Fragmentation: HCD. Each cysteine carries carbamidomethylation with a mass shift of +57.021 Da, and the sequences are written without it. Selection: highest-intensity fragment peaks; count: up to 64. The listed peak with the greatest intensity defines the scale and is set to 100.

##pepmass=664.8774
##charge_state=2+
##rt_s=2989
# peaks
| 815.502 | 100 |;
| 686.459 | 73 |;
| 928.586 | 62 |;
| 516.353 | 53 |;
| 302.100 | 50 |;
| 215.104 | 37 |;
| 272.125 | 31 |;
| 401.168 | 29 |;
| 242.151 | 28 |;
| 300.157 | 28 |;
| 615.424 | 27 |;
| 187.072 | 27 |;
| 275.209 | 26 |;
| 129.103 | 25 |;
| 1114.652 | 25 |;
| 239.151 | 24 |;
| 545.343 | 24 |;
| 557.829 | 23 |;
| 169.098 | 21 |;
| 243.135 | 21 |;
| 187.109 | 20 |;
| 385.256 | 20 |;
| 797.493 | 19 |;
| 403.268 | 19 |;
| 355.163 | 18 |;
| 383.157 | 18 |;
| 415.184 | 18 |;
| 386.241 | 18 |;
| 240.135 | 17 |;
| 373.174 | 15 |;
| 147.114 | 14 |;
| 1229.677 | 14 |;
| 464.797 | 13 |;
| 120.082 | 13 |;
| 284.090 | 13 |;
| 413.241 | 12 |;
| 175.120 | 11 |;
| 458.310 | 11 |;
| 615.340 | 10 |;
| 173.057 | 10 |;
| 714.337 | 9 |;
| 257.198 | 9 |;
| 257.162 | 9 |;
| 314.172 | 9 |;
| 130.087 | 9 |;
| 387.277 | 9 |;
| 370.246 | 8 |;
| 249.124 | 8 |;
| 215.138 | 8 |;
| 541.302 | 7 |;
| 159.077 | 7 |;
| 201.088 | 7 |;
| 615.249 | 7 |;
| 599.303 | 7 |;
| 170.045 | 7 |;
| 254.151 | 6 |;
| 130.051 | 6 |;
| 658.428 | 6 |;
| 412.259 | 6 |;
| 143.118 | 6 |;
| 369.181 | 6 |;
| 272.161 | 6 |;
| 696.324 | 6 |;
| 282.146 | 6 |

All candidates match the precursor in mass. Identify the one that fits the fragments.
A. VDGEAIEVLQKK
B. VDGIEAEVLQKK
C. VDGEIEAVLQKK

C, sequence VDGEIEAVLQKK.

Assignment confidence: confident
Fragment assignments: 129.103 (y1-H2O), 130.087 (y1-NH3), 147.114 (y1), 159.077 (int(GE-CO)), 173.057 (int(DG)), 187.072 (int(GE)), 187.109 (a2), 201.088 (int(EA)), 215.104 (b2), 242.151 (int(LQ)), 243.135 (int(EI)), 257.162 (int(QK)), 257.198 (y2-H2O), 272.125 (b3), 275.209 (y2), 282.146 (int(GEI-H2O)), 284.090 (int(DGE-H2O)), 300.157 (int(GEI)), 302.100 (int(DGE)), 314.172 (int(IEA)), 370.246 (int(LQK)), 373.174 (a4), 383.157 (b4-H2O), 385.256 (y3-H2O), 386.241 (y3-NH3), 401.168 (b4), 403.268 (y3), 412.259 (int(AVLQ)), 413.241 (int(IEAV)), 415.184 (int(DGEI)), 464.797 (y8^2), 516.353 (y4), 557.829 (y10^2), 615.340 (y11^2), 615.424 (y5), 686.459 (y6), 696.324 (b7-H2O), 714.337 (b7), 797.493 (y7-H2O), 815.502 (y7), 928.586 (y8), 1114.652 (y10), 1229.677 (y11)